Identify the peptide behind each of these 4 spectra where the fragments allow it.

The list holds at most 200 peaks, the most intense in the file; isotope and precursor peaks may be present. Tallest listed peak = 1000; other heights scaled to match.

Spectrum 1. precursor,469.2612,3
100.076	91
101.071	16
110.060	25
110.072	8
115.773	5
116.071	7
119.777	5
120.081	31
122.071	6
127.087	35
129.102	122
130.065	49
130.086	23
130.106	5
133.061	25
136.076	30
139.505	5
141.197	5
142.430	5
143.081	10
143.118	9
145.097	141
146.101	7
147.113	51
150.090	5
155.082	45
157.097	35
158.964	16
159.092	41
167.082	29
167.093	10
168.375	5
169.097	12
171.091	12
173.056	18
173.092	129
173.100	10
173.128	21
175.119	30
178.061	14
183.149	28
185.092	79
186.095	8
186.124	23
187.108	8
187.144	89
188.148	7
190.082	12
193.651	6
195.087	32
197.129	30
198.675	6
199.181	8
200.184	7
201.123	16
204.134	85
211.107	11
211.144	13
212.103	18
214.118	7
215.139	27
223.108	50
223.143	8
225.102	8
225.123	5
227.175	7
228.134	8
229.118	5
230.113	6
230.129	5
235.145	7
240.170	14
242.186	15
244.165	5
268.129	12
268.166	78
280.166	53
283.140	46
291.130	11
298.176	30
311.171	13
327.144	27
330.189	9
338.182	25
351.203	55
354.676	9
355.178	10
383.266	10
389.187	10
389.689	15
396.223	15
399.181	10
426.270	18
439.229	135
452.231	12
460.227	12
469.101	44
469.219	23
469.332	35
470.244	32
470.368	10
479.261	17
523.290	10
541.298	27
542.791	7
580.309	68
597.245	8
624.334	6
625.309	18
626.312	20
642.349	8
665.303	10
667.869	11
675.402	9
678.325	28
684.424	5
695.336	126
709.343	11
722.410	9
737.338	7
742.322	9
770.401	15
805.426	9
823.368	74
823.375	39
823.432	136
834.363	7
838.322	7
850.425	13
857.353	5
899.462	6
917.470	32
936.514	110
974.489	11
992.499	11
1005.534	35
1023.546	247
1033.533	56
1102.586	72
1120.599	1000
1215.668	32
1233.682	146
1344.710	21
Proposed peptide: ATLPSIKDTQFGK
Reliability: almost certain
Explained peaks: 147.113 = y1, 204.134 = y2, 351.203 = y3, 479.261 = y4, 580.309 = y5, 695.336 = y6, 823.432 = y7, 936.514 = y8, 1023.546 = y9, 1120.599 = y10, 1233.682 = y11, 667.869 = y12^2, 173.092 = b2, 129.102 = y1-H2O, 130.086 = y1-NH3, 186.124 = y2-H2O, 187.108 = y2-NH3, 805.426 = y7-H2O, 1005.534 = y9-H2O, 1102.586 = y10-H2O, 1215.668 = y11-H2O, 155.082 = b2-H2O, 268.166 = b3-H2O, 145.097 = a2, 157.097 = internal PS-CO, 167.082 = internal PS-H2O, 173.128 = internal SI-CO, 183.149 = internal LP-CO, 185.092 = internal PS, 187.144 = internal TL-CO, 197.129 = internal TL-H2O, 201.123 = internal SI, 211.144 = internal LP, 212.103 = internal TQ-H2O, 215.139 = internal TL, 230.113 = internal TQ, 242.186 = internal IK, 280.166 = internal LPS-H2O, 298.176 = internal LPS, 426.270 = internal PSIK, 541.298 = internal PSIKD, 642.349 = internal PSIKDT, 101.071 = immonium Q, 120.081 = immonium F, 130.106 = y1-H2O 13C, 146.101 = a2 13C, 186.095 = internal PS 13C, 188.148 = internal TL-CO 13C

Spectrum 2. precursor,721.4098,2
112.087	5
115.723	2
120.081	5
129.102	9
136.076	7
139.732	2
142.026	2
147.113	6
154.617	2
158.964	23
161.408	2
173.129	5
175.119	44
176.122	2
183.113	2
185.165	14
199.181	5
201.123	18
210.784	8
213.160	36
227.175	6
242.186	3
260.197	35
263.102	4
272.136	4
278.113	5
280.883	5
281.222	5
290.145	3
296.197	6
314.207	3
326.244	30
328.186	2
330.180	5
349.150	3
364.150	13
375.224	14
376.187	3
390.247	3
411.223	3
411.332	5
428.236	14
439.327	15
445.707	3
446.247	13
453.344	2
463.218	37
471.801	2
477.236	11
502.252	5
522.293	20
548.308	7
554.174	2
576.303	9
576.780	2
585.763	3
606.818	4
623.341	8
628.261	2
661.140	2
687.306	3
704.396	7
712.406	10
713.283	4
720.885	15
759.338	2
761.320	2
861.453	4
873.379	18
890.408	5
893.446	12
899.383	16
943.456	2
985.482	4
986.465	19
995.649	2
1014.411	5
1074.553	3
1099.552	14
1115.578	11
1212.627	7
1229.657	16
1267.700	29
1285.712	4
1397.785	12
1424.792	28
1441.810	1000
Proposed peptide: VLLLINNTDRDR
Reliability: highly likely
Explained peaks: 175.119 = y1, 290.145 = y2, 446.247 = y3, 890.408 = y7, 445.707 = y7^2, 502.252 = y8^2, 1229.657 = y10, 213.160 = b2, 326.244 = b3, 439.327 = b4, 1267.700 = b11, 272.136 = y2-H2O, 428.236 = y3-H2O, 759.338 = y6-NH3, 873.379 = y7-NH3, 985.482 = y8-H2O, 986.465 = y8-NH3, 1099.552 = y9-NH3, 1212.627 = y10-NH3, 606.818 = y10-NH3^2, 185.165 = a2, 411.332 = a4, 712.406 = precursor-H2O^2, 1441.810 = precursor, 112.087 = immonium R-NH3, 176.122 = y1 13C

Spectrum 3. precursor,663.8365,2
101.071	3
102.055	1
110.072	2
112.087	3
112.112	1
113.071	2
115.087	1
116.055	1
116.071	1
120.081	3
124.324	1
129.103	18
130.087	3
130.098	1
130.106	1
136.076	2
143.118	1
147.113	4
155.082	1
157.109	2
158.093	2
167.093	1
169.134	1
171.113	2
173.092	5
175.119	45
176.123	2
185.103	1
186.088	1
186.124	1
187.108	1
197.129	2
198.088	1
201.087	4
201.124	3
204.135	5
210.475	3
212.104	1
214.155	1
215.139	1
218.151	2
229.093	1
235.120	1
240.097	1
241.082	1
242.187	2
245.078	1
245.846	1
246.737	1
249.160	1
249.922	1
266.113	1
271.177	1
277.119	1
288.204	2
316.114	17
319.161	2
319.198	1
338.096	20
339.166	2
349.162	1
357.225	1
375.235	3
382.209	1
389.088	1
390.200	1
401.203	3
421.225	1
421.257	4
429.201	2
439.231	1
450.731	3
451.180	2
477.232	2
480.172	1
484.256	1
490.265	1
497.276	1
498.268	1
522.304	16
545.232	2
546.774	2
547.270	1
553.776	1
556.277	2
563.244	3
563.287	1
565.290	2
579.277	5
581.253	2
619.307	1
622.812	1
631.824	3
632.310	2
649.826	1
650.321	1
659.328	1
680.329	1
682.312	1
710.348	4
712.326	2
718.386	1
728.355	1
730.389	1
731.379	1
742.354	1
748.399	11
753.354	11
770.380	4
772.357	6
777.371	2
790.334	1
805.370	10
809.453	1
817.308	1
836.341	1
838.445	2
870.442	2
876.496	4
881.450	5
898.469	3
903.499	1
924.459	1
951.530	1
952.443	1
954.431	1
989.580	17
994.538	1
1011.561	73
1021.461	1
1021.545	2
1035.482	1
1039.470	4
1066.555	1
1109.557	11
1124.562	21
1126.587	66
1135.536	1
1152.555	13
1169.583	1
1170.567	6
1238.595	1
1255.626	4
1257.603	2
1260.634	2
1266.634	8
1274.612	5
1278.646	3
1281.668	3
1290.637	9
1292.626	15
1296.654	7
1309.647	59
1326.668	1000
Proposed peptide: HM(ox)APTPLGMSIR
Reliability: about even
Lower-ranked matches: HMAPTPLGM(ox)SIR (less likely)
Explained peaks, assuming the first: 175.119 = y1, 288.204 = y2, 375.235 = y3, 563.287 = y5, 952.443 = b9, 1039.470 = b10, 1152.555 = b11, 157.109 = y1-H2O, 158.093 = y1-NH3, 271.177 = y2-NH3, 357.225 = y3-H2O, 1021.461 = b10-H2O, 1124.562 = a11, 1326.668 = precursor, 110.072 = immonium H, 112.087 = immonium R-NH3, 176.123 = y1 13C

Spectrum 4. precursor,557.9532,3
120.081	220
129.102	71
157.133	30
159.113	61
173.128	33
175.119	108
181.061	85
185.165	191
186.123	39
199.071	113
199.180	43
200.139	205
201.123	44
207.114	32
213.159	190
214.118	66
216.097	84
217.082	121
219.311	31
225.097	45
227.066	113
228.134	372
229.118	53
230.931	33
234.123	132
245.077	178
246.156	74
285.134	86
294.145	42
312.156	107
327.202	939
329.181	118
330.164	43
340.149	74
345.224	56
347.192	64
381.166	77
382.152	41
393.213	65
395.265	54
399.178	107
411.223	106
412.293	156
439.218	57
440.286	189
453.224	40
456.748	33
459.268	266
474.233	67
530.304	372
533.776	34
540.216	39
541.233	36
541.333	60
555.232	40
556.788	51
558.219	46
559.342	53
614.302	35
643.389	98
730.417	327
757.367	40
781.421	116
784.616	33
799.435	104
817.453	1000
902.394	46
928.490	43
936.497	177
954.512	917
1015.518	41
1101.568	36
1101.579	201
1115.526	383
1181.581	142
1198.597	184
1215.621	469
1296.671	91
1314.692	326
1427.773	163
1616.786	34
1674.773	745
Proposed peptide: EDLVNFHSSLANVAR
Reliability: almost certain
Explained peaks: 175.119 = y1, 246.156 = y2, 345.224 = y3, 459.268 = y4, 530.304 = y5, 643.389 = y6, 730.417 = y7, 817.453 = y8, 954.512 = y9, 1101.579 = y10, 1215.621 = y11, 1314.692 = y12, 1427.773 = y13, 245.077 = b2, 799.435 = y8-H2O, 936.497 = y9-H2O, 1198.597 = y11-NH3, 1296.671 = y12-H2O, 227.066 = b2-H2O, 340.149 = b3-H2O, 439.218 = b4-H2O, 217.082 = a2, 330.164 = a3, 173.128 = internal SL-CO, 185.165 = internal LV-CO, 186.123 = internal VN-CO, 201.123 = internal SL, 213.159 = internal LV, 214.118 = internal VN, 225.097 = internal HS, 229.118 = internal DL, 285.134 = internal FH, 327.202 = internal LVN, 399.178 = internal NFH, 120.081 = immonium F

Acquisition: Sample source (organism): Candidatus Nitrosocaldus cavascurensis. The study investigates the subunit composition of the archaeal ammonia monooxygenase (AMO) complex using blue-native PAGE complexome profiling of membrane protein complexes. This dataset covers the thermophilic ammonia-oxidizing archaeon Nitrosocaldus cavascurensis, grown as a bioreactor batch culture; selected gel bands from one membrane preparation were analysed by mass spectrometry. Digestion of the proteins employed trypsin. MS/MS acquired on Q Exactive HF. Charge deconvolution was applied to those fragments whose charge was readable.